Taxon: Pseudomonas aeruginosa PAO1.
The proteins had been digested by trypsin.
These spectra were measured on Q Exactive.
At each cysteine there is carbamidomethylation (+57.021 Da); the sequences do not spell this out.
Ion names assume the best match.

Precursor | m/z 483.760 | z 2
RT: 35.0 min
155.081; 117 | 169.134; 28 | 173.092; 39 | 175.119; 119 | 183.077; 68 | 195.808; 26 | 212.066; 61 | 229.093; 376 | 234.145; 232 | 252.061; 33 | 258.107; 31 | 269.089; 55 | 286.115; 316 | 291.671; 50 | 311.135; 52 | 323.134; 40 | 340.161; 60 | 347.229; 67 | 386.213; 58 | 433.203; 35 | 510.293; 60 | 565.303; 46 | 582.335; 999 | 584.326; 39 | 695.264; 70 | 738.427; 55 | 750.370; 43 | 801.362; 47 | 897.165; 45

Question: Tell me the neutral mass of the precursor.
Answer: The value is 965.505 Da, the product of (m/z − 1.00728) and 2.

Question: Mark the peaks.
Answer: y1 at 175.119, y4 at 386.213, y6 at 582.335, y6++ at 291.671, y8 at 738.427, b2 at 229.093, b3 at 286.115, y6-NH3 at 565.303, b2-NH3 at 212.066, b3-NH3 at 269.089, GP internal at 155.081

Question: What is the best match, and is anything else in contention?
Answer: NNGVPVGPGR
Estimated confidence: 99%
Alternative assignments: none found

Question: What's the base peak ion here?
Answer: m/z 582.335 is identified as y6, representing the last 6 residues (PVGPGR), charge 1+.

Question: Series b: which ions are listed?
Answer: b2 and b3.